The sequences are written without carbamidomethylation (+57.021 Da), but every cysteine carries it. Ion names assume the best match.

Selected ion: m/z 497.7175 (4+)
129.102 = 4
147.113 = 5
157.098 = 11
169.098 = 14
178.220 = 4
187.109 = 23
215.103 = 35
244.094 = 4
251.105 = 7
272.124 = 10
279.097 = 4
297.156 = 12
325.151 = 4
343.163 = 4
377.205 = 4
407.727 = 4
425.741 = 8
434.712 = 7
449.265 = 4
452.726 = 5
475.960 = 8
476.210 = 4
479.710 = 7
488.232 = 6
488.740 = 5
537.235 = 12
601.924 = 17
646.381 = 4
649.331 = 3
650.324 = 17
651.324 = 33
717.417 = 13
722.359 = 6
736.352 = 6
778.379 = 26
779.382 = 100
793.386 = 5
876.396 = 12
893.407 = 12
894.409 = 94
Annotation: y1 = 147.113 | y16^3 = 601.924 | y17^4 = 475.960 | y1-H2O = 129.102 | a2 = 157.098 | y17^4 isotope = 476.210
Sequence: SPPQDHSCCSGALYHGSK, probability 25%
Neutral mass: 1986.841 Da

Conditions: Cleavage enzyme: trypsin. Instrument: Orbitrap Fusion Lumos, HCD.